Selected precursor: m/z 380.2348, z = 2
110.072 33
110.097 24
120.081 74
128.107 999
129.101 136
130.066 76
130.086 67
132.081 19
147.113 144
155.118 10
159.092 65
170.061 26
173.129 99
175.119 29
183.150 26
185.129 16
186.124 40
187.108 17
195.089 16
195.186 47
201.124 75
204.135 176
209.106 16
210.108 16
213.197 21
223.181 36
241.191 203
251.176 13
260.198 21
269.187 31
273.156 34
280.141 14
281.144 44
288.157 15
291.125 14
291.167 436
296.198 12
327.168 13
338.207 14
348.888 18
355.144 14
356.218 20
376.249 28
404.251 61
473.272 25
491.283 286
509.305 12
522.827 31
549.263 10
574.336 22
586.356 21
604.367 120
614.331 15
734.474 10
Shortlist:
  [+42.0106]-LLSISGK (toss-up)
  [+42.0106]-LLSLSGK (toss-up)
Leucine and isoleucine cannot be told apart here.
Neutral mass: 758.455 Da
Annotated peaks, taking the likeliest candidate: 128.107: a1+; 291.167: y3+; 491.283: y5+; 241.191: a2+; 204.135: y2+; 147.113: y1+; 129.101: y1-H2O+; 604.367: y6+; 173.129: internal-LS-CO; 201.124: internal-LS; 130.086: y1-NH3+; 404.251: y4+; 186.124: y2-H2O+; 273.156: y3-H2O+; 269.187: b2+; 473.272: y5-H2O+; 586.356: y6-H2O+; 356.218: b3+; 187.108: y2-NH3+; 288.157: internal-SIS; 338.207: b3-H2O+; 251.176: b2-H2O+

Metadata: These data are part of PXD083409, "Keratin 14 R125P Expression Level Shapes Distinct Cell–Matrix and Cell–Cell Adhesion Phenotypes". The sample is from Homo sapiens. The sample: material: integrin adhesion complexes from keratinocytes; time: 72 h culture; extract: DTBP-crosslinked integrin adhesion complex isolation, in-gel trypsin digestion. Digestion enzyme: trypsin. Source instrument: Q Exactive HF.